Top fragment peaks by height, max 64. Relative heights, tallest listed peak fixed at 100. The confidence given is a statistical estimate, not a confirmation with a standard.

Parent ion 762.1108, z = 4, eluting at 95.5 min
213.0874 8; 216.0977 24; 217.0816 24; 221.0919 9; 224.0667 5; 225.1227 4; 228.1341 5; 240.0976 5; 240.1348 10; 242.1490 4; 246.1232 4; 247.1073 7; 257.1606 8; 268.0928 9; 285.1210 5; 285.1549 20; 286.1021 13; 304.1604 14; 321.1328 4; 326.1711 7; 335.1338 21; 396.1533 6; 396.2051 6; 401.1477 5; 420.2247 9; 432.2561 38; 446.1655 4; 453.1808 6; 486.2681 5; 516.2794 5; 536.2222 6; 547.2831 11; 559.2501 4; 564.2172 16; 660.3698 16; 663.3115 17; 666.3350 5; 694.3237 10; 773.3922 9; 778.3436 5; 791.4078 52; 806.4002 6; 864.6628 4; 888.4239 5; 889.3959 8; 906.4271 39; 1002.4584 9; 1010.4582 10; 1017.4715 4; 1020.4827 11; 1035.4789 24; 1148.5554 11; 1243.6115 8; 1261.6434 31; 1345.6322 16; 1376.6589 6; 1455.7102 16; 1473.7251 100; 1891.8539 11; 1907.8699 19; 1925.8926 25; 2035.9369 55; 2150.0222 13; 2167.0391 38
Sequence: DTSQYGNILQNSNHPDLLEDMLDREK
Conf.: 99%
Mods: none; Monoisotopic mass: 3044.4145 Da; Bond coverage: 13 of 25; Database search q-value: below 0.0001; Source protein: Type 2 lantibiotic biosynthesis LanM family protein (lanM, A0A0B6B0E3); Neutral mass: 3044.414 Da
Peak labels: 432.2561 = y3 | 547.2831 = y4 | 660.3698 = y5 | 791.4078 = y6 | 396.2051 = y6 2+ | 906.4271 = y7 | 1035.4789 = y8 | 1148.5554 = y9 | 1261.6434 = y10 | 1376.6589 = y11 | 1473.7251 = y12 | 1925.8926 = y16 | 2167.0391 = y18 | 217.0816 = b2 | 773.3922 = y6-H2O | 888.4239 = y7-H2O | 889.3959 = y7-NH3 | 1017.4715 = y8-H2O | 1455.7102 = y12-H2O | 1907.8699 = y16-H2O | 2035.9369 = y17-H2O | 2150.0222 = y18-NH3 | 286.1021 = b3-H2O | 778.3436 = b14-NH3 2+ | 213.0874 = int PD | 216.0977 = int SQ | 221.0919 = int YG | 228.1341 = int NI | 242.1490 = int LQ | 285.1549 = int GNI | 326.1711 = int PDL | 335.1338 = int YGN | 453.1808 = int NSNH

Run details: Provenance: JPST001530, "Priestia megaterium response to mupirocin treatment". Species: Priestia megaterium NBRC 15308 = ATCC 14581. Experimental condition: strain: NBRC 15308 (ATCC 14581). Digestion of the proteins employed trypsin. Source instrument: Q Exactive.